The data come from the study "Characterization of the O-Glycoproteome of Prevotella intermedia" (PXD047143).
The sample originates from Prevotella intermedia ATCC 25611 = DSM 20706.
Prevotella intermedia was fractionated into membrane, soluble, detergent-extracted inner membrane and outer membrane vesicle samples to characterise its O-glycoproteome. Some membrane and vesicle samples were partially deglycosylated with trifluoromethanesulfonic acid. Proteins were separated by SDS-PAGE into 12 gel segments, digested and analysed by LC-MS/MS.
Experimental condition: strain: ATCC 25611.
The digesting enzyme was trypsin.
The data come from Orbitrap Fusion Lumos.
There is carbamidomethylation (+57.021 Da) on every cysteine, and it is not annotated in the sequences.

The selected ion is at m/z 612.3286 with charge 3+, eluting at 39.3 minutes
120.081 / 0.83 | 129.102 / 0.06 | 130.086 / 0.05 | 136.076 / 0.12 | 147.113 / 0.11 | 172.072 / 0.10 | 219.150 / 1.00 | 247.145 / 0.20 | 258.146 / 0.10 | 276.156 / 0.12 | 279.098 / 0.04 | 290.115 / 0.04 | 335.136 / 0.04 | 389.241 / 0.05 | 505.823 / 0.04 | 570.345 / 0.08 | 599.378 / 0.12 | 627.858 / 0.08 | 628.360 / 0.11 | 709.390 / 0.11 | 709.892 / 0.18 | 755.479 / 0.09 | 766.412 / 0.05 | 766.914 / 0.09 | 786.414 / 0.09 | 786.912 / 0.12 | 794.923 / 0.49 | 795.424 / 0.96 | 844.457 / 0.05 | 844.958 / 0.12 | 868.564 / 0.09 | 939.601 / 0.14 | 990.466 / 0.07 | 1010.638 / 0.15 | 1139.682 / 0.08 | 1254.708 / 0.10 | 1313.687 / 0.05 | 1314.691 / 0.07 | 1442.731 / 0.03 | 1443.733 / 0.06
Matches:
1) FVGNYDEAALRPLIEK (99%)
Calculated monoisotopic mass: 1833.9625 Da
Precursor error: +0.8 ppm
Bond coverage: 14 of 15
Precursor neutral mass: 1833.964 Da
Cleavage: one end was not made by the enzyme
Order taken from the database: P12-L13
Fragment matches:
* 147.113 = y1
* 276.156 = y2
* 389.241 = y3
* 599.378 = y5
* 755.479 = y6
* 868.564 = y7
* 939.601 = y8
* 1010.638 = y9
* 505.823 = y9^2
* 1139.682 = y10
* 570.345 = y10^2
* 1254.708 = y11
* 627.858 = y11^2
* 709.390 = y12^2
* 766.412 = y13^2
* 794.923 = y14^2
* 844.457 = y15^2
* 247.145 = b2
* 129.102 = y1-H2O
* 130.086 = y1-NH3
* 258.146 = y2-H2O
* 786.414 = y14-NH3^2
* 219.150 = a2
* 172.072 = int(GN)
* 279.098 = int(YD)
* 335.136 = int(GNY)
* 120.081 = immonium F
* 136.076 = immonium Y
* 628.360 = y11^2+i
* 709.892 = y12^2+i
* 786.912 = y14-NH3^2+i